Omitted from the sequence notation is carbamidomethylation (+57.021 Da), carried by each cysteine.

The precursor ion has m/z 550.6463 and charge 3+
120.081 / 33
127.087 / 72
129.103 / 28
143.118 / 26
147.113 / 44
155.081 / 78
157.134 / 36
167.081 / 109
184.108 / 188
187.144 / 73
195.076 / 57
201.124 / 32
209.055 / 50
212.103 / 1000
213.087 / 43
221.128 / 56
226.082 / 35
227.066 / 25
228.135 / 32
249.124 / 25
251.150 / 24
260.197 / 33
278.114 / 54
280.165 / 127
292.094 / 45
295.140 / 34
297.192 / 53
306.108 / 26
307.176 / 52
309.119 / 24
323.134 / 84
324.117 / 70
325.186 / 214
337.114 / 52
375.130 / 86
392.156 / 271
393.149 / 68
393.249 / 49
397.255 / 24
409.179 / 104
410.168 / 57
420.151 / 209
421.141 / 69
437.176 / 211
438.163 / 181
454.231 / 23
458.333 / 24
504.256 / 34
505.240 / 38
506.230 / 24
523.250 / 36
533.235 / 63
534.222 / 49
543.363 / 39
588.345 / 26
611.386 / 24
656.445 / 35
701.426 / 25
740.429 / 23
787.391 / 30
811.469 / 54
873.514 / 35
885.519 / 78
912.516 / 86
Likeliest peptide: GPLAVSNVTAETLHLK, 90%
Modifications: none
Monoisotopic mass: 1648.9148 Da
Error: +1.4 ppm
Intensity explained: 10%
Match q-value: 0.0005
Protein match: Bent, isoform F (bt, D1YSG0)
Taxon: Drosophila melanogaster
Order not shown by the fragments: G1-P2, L3-V8, T12-L13
Peak assignments:
120.081 / 33 ?
127.087 / 72 a2
129.103 / 28 y1-18
143.118 / 26 ?
147.113 / 44 y1
155.081 / 78 b2
157.134 / 36 ?
167.081 / 109 ?
184.108 / 188 ?
187.144 / 73 ?
195.076 / 57 ?
201.124 / 32 ?
209.055 / 50 ?
212.103 / 1000 ?
213.087 / 43 ?
221.128 / 56 ?
226.082 / 35 ?
227.066 / 25 ?
228.135 / 32 ?
249.124 / 25 ?
251.150 / 24 ?
260.197 / 33 y2
278.114 / 54 ?
280.165 / 127 ?
292.094 / 45 ?
295.140 / 34 ?
297.192 / 53 y5-18^2
306.108 / 26 ?
307.176 / 52 ?
309.119 / 24 ?
323.134 / 84 ?
324.117 / 70 ?
325.186 / 214 ?
337.114 / 52 ?
375.130 / 86 ?
392.156 / 271 ?
393.149 / 68 ?
393.249 / 49 ?
397.255 / 24 y3
409.179 / 104 ?
410.168 / 57 ?
420.151 / 209 ?
421.141 / 69 ?
437.176 / 211 ?
438.163 / 181 ?
454.231 / 23 ?
458.333 / 24 ?
504.256 / 34 ?
505.240 / 38 ?
506.230 / 24 ?
523.250 / 36 ?
533.235 / 63 ?
534.222 / 49 ?
543.363 / 39 ?
588.345 / 26 ?
611.386 / 24 y5
656.445 / 35 ?
701.426 / 25 ?
740.429 / 23 y6
787.391 / 30 ?
811.469 / 54 y7
873.514 / 35 ?
885.519 / 78 ?
912.516 / 86 y8

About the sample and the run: The material is from Drosophila melanogaster. Peptides were produced with trypsin as the protease. Spectra from Q Exactive HF, fragmentation method HCD.